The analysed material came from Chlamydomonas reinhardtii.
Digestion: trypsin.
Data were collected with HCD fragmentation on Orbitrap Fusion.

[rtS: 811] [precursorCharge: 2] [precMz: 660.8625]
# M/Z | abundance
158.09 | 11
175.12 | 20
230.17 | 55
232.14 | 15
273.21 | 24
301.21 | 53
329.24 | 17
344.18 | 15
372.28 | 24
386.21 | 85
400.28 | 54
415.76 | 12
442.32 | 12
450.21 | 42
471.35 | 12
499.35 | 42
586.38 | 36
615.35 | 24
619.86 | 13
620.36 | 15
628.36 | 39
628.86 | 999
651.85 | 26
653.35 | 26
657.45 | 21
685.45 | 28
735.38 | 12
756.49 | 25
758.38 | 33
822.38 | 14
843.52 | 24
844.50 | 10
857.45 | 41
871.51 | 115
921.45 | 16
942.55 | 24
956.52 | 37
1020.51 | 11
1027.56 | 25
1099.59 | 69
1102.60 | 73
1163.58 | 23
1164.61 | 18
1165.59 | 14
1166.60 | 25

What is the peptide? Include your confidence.
#1 (tmt)-AVVSVADAM(ox)GR, 99%

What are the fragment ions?
m/z 158.09: y(1)-NH3+
m/z 175.12: y(1)+
m/z 230.17: tag ion
m/z 232.14: y(2)+
m/z 273.21: a(1)+
m/z 301.21: b(1)+
m/z 372.28: a(2)+
m/z 386.21: y(4)-CH4SO+
m/z 400.28: b(2)+
m/z 450.21: y(4)+
m/z 471.35: a(3)+
m/z 499.35: b(3)+
m/z 586.38: b(4)+
m/z 628.86: precursor-CH4SO++
m/z 651.85: precursor-H2O++
m/z 657.45: a(5)+
m/z 685.45: b(5)+
m/z 756.49: b(6)+
m/z 758.38: y(8)-CH4SO+
m/z 822.38: y(8)+
m/z 843.52: a(7)+
m/z 857.45: y(9)-CH4SO+
m/z 871.51: b(7)+
m/z 921.45: y(9)+
m/z 942.55: b(8)+
m/z 956.52: y(10)-CH4SO+
m/z 1020.51: y(10)+

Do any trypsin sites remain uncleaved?
No, none.